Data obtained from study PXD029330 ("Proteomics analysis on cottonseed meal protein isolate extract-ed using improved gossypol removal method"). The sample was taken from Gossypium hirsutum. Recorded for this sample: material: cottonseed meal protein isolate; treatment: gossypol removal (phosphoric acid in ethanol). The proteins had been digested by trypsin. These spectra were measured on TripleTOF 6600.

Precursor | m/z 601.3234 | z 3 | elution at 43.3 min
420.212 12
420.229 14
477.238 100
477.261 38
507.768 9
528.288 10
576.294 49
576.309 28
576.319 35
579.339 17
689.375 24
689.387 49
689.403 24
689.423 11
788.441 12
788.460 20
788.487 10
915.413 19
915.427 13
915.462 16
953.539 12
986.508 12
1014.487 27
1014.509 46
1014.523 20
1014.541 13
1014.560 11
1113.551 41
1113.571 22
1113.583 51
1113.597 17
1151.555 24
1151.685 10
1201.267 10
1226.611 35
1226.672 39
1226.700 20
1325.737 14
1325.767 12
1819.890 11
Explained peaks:
| m/z | ion |
|---|---|
| 420.212 | y4 |
| 477.238 | y5 |
| 507.768 | b9++ |
| 576.309 | y6 |
| 689.387 | y7 |
| 788.460 | y8 |
| 915.427 | b8 |
| 986.508 | a9 |
| 1014.509 | b9 |
| 1113.583 | b10 |
| 1226.672 | b11 |
| 1325.737 | b12 |
Matches:
* IDKSQVDEVVLVGGSTR 90%
Mods: none | Elemental formula: C76H132N22O28 | Calculated monoisotopic mass: 1800.9581 Da | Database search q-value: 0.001 | Organism: Gossypium hirsutum | Measured neutral mass: 1800.948 Da